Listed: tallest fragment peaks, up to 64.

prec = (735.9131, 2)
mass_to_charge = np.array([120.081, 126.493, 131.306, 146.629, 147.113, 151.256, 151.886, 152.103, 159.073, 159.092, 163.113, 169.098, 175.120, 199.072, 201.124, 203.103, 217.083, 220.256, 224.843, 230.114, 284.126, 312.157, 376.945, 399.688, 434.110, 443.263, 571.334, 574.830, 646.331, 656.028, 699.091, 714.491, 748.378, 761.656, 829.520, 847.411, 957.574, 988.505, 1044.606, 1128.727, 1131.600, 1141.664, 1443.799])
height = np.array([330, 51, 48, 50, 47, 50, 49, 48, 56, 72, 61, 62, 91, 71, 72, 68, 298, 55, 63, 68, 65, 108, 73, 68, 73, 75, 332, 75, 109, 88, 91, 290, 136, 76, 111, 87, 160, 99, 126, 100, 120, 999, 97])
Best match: DTLPSGADLITLVR
Confidence: very strong
Competing matches: none found
Formula: C64H111N17O22
Precursor mass error: +1.8 ppm
Intensity explained: 49%
Bonds covered: 7 of 13
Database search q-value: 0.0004
From protein: CrtF (crtF, G5CKL6)
Protein positions: 277-290
Protein's organism: Candidatus Thiodictyon
Observed mass: 1469.812 Da
Peak labels: [(175.12, "y1"), (714.49, "y6"), (829.52, "y7"), (957.57, "y9"), (1044.61, "y10"), (1141.66, "y11"), (571.33, "y11 2+"), (217.08, "b2"), (199.07, "b2-H2O"), (312.16, "b3-H2O")]

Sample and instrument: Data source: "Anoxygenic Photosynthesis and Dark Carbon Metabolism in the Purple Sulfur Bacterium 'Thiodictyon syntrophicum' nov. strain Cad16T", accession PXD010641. Species of origin: Candidatus Thiodictyon syntrophicum str. Cad16. Conditions of this sample: strain: Cad16T; genome: GCA_002813775.1; material: cells from in situ dialysis bag culture; medium: autotrophic Pfennig's medium II; setting: Lake Cadagno chemocline, in situ. The proteins had been digested by trypsin. Spectra were recorded on Q Exactive using HCD fragmentation.